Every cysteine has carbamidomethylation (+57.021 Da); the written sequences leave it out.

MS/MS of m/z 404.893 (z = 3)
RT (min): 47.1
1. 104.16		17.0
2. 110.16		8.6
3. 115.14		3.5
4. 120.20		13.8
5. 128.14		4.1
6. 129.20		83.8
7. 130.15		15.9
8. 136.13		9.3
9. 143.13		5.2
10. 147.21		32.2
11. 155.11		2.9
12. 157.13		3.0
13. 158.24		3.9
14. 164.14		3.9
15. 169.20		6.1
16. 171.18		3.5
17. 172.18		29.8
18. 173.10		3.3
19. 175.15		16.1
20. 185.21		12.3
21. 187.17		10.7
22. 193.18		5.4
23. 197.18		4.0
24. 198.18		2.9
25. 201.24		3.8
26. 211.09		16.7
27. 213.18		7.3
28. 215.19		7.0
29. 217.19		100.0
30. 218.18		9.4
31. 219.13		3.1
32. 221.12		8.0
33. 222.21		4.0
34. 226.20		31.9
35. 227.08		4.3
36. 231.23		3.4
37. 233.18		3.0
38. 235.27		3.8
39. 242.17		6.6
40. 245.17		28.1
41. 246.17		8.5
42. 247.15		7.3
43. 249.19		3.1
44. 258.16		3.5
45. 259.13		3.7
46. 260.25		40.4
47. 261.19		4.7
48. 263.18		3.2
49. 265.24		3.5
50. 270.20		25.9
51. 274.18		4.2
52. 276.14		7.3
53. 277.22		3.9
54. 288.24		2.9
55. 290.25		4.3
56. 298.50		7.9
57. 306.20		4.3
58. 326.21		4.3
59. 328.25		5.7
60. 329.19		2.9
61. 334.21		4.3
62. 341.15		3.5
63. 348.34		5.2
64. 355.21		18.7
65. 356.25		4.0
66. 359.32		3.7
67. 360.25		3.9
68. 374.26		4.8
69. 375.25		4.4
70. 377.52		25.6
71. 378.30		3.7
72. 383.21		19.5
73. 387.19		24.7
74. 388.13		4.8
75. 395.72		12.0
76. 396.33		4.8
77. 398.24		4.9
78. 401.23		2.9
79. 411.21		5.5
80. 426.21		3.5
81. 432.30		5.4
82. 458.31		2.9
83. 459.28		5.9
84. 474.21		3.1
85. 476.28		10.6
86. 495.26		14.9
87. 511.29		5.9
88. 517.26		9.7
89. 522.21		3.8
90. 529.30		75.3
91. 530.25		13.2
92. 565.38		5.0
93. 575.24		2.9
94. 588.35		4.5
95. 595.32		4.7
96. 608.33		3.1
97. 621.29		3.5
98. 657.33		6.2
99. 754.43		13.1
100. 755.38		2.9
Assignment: MIVDPKPGDIK
P(correct): 99%
PTMs: none
Elemental formula: C54H93N13O16S
Monoisotopic mass: 1211.6584 Da
Matched intensity: 40%
Cleavages seen: 7 of 10
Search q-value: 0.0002
From protein: Putative virion structural protein 25 (SPN3US_0258, G5DF01)
Residues: 193-203
Precursor neutral mass: 1211.657 Da
Explained peaks: 104.16 immonium M | 129.20 y1-H2O+ | 147.21 y1+ | 217.19 a2+ | 245.17 b2+ | 260.25 y2+ | 432.30 y4+ | 459.28 b4+ | 529.30 y5+ | 530.25 y5+ isotope | 657.33 y6+ | 754.43 y7+ | 755.38 y7+ isotope

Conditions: Species sampled: Salmonella phage SPN3US. Recorded for this sample: material: cells; medium: M9CA medium with glucose. Digestion: trypsin. MS/MS acquired on Orbitrap Fusion Lumos. Expect fragment mass errors of up to 0.5 m/z.